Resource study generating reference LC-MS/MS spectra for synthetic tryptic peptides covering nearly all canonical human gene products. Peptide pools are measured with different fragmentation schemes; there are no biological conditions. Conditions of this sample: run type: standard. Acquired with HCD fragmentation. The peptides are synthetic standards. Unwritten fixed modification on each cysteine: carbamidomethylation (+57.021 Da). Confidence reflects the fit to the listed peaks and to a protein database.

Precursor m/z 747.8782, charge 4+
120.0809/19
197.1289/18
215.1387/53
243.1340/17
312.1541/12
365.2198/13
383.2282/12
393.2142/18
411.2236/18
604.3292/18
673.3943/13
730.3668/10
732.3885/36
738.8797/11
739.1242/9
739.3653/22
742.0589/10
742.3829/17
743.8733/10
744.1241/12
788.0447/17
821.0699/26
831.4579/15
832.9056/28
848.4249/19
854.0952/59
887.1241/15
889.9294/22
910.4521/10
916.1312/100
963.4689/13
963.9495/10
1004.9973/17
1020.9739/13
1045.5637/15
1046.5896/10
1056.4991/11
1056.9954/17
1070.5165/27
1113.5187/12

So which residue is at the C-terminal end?
The residue is lysine (K).

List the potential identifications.
EISVVVHLADFNSSWRDAMVQDITQK
How sure: 0.99

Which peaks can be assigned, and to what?
120.0809: imm F | 215.1387: a2 | 243.1340: b2 | 312.1541: b3-H2O | 411.2236: b4-H2O | 604.3292: y5 | 732.3885: y6 | 788.0447: y20+++ | 821.0699: y21+++ | 831.4579: y7 | 832.9056: y14++ | 854.0952: y22+++ | 887.1241: y23+++ | 889.9294: y15++ | 916.1312: y24+++ | 963.4689: y16++ | 1004.9973: b18-H2O++ | 1020.9739: y17++ | 1045.5637: b10-H2O | 1056.4991: y18++ | 1056.9954: y18++ iso1 | 1070.5165: b19-H2O++

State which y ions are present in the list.
y5, y6, y7, y14, y15, y16, y17, y18, y20, y21, y22, y23 and y24.

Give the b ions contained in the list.
b2.

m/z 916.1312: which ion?
m/z 916.1312 corresponds to y24+++, i.e. the last 24 residues (SVVVHLADFNSSWRDAMVQDITQK), charge 3+.

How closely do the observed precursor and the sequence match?
Taking 747.8776 as the calculated m/z, the error equals +0.9 ppm.